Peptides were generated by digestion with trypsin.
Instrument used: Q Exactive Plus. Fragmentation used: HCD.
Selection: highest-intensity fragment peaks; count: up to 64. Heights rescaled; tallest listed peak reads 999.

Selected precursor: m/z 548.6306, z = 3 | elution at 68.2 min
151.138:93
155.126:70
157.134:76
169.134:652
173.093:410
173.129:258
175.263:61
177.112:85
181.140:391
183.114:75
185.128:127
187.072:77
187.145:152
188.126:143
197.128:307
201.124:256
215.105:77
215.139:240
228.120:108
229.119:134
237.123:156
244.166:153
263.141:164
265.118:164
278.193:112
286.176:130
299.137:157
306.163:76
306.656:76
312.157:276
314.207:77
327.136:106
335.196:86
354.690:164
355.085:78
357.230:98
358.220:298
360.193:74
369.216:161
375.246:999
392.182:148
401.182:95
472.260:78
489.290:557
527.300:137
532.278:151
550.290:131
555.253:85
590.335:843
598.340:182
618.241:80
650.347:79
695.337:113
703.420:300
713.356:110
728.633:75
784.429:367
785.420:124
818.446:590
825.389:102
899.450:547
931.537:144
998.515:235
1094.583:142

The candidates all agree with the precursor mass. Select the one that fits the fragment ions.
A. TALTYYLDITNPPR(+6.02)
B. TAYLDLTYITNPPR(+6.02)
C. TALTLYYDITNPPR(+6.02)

Option A, TALTYYLDITNPPR(+6.02). Number of matched b and y ions: 14 for A, 8 for B and 10 for C.

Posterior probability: 99%
Fragment ions:
157.13 → int(AL-CO)
173.09 → b2
181.14 → y1
185.13 → int(AL)
187.15 → int(LT-CO)
188.13 → y3++
197.13 → int(LT-H2O)
201.12 → int(LD-CO)
215.14 → int(LT)
229.12 → int(LD)
237.12 → int(TY-CO)
265.12 → int(TY)
278.19 → y2
286.18 → b3
299.14 → int(YY-CO)
327.14 → int(YY)
358.22 → y3-NH3
369.22 → b4-H2O
375.25 → y3
392.18 → int(YLD)
472.26 → y4-NH3
489.29 → y4
532.28 → b5-H2O
550.29 → b5
590.34 → y5
695.34 → b6-H2O
703.42 → y6
713.36 → b6
818.45 → y7
931.54 → y8
1094.58 → y9